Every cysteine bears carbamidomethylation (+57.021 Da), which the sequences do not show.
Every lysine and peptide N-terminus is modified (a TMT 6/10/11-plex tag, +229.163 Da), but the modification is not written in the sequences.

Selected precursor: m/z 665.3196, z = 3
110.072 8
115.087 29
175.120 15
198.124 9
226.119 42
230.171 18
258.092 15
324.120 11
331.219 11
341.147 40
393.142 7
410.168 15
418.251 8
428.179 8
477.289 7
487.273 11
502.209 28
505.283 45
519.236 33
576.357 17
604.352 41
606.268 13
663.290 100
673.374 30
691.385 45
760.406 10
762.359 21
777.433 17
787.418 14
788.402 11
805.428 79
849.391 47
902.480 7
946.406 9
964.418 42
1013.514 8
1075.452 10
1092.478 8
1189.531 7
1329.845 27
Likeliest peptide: TSSVSNPQDSVGSPCSR
How sure: 0.99
Calculated monoisotopic mass: 1992.9374 Da
Bond coverage: 14 of 16
Protein match: Paxillin (PXN, P49023)
Protein positions: 94-110
Taxon: Homo sapiens
Precursor neutral mass: 1992.937 Da
Order not shown by the fragments: P14-S16
Peak identities:
* 175.120 = y1
* 519.236 = y4
* 606.268 = y5
* 663.290 = y6
* 762.359 = y7
* 849.391 = y8
* 964.418 = y9
* 1092.478 = y10
* 1189.531 = y11
* 331.219 = b1
* 418.251 = b2
* 505.283 = b3
* 604.352 = b4
* 691.385 = b5
* 805.428 = b6
* 902.480 = b7
* 502.209 = y4-NH3
* 946.406 = y9-H2O
* 1075.452 = y10-NH3
* 487.273 = b3-H2O
* 673.374 = b5-H2O
* 787.418 = b6-H2O
* 788.402 = b6-NH3
* 1013.514 = b8-NH3
* 477.289 = a3
* 576.357 = a4
* 777.433 = a6
* 198.124 = int(PQ-CO)
* 226.119 = int(PQ)
* 258.092 = int(PC)
* 341.147 = int(PQD)
* 428.179 = int(PQDS)
* 230.171 = intact tag

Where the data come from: The material is from Homo sapiens. The sample: strain: iPSC line with NKX2-1 GFP and SFTPC tdTomato reporters; material: iPSC-derived alveolar epithelial type 2 cells; genotype: doxycycline-inducible KRAS G12D in AAVS1; extract: whole proteome; tmt mix: doxycycline vs vehicle. Protein digestion was performed with trypsin. Run on Q Exactive HF-X. Charge deconvolution was applied to those fragments whose charge was readable.